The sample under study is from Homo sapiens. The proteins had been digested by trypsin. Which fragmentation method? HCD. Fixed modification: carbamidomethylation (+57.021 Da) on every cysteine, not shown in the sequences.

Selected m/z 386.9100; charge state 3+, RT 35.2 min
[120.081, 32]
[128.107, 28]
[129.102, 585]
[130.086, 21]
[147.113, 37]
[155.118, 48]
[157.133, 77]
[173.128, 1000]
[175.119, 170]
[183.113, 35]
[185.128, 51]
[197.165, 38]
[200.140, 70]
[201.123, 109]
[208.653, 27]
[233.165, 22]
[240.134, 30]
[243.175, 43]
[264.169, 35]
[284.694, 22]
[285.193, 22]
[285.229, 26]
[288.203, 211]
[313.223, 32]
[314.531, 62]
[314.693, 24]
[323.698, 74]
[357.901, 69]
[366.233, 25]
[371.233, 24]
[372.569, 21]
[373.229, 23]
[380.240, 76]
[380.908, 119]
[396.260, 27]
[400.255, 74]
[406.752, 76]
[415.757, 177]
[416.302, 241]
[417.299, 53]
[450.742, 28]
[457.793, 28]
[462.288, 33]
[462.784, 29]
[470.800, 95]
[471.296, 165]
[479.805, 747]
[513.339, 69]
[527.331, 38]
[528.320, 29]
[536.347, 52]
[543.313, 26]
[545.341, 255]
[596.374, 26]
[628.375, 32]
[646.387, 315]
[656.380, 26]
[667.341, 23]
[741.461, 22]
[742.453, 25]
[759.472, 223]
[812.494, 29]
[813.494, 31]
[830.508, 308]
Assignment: SLKALTEKLR, probability 0.99
Molecular formula: C51H95N15O15; Explained intensity: 78%; Cleavages seen: 9 of 9; Organism: Homo sapiens; Neutral mass: 1157.708 Da
Peak labels: int. AL-CO (157.133), a2 (173.128), y1 (175.119), b2-H2O (183.113), int. AL (185.128), y3-NH3++ (200.140), b2 (201.123), y3++ (208.653), y4-H2O++ (264.169), y2 (288.203), int. LKA (313.223), y5-H2O++ (314.693), y5++ (323.698), y9+++ (357.901), y6-H2O++ (371.233), y6++ (380.240), precursor-H2O+++ (380.908), b4 (400.255), y7-H2O++ (406.752), y7++ (415.757), y3 (416.302), y8-H2O++ (470.800), y8-NH3++ (471.296), y8++ (479.805), b5 (513.339), y4-H2O (527.331), y9++ (536.347), y4 (545.341), b6-H2O (596.374), y5-H2O (628.375), y5 (646.387), y6-H2O (741.461), y6 (759.472), y7-H2O (812.494), y7 (830.508)